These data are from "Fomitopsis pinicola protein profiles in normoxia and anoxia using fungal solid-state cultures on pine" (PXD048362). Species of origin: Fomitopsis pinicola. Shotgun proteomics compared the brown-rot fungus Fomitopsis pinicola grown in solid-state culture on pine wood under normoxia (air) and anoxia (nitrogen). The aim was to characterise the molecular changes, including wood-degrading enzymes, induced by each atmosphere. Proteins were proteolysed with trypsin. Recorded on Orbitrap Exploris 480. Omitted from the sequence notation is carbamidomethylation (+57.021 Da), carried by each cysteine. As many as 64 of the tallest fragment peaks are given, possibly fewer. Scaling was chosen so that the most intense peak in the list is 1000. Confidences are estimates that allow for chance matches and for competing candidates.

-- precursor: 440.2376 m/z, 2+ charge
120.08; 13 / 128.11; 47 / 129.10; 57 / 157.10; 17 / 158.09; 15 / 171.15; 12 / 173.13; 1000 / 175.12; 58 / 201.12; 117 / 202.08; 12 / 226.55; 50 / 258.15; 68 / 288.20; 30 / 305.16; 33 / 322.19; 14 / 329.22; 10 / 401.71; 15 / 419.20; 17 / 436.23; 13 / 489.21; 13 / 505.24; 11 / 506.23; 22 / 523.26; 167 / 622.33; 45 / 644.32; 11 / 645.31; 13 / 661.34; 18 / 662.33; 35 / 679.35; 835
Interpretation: SIGVSNFR [0.99]
Theoretical neutral mass: 878.4610 Da
Precursor mass error: -0.4 ppm
Explained intensity: 92%
Observed mass: 878.461 Da
Residues whose order the peaks leave open: S1-I2
Fragment ions: 173.13 [a2], 679.35 [y6], 523.26 [y4], 201.12 [b2], 258.15 [b3], 175.12 [y1], 129.10 [GV-28 internal], 622.33 [y5], 662.33 [y6-17], 305.16 [y2-17], 506.23 [y4-17], 661.34 [y6-18], 157.10 [GV internal], 419.20 [y3-17], 158.09 [y1-17], 322.19 [y2], 120.08 [imm(F)], 436.23 [y3], 202.08 [SN internal]